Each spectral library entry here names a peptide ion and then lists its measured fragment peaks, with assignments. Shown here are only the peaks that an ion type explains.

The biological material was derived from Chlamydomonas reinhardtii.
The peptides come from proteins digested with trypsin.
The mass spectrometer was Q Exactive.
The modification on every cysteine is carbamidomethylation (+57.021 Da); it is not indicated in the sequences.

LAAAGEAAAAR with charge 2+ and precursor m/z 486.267
86.0969 [100%] L/I immonium
115.0869 [17%] int(AA-CO)
143.0814 [15%] int(AA)
157.1337 [52%] a(2)
175.1194 [7%] y(1)
185.1287 [63%] b(2)
214.1193 [4%] int(AAA)
256.1651 [29%] b(3)
258.1091 [6%] int(AGE)
317.1935 [6%] y(3)
388.2292 [5%] y(4)
459.2679 [15%] y(5)
645.3324 [21%] y(7)
716.3698 [11%] y(8)
787.4058 [11%] y(9)
Assignment confidence: almost certain

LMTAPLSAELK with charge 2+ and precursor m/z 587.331
84.0453 [5%] E-H2O immonium
86.0969 [58%] L/I immonium
104.0534 [13%] M immonium
129.1017 [4%] y(1)-H2O
145.0974 [7%] int(TA-CO)
147.1124 [6%] y(1)
173.0920 [8%] int(TA)
211.1440 [9%] int(PL)
215.0855 [5%] int(MT-H2O)
217.1369 [100%] a(2)
233.0962 [6%] int(MT)
245.1322 [35%] b(2)
260.1968 [8%] y(2)
328.1679 [19%] b(3)-H2O
346.1792 [10%] b(3)
379.2263 [7%] y(7) 2+
399.2058 [7%] b(4)-H2O
498.2555 [15%] int(PLSAE)
547.3040 [7%] y(5)
611.3418 [7%] int(PLSAEL)
660.3959 [7%] y(6)
757.4463 [57%] y(7)
828.4801 [13%] y(8)
929.5271 [35%] y(9)
1042.5544 [5%] y(10)-H2O
Assignment confidence: almost certain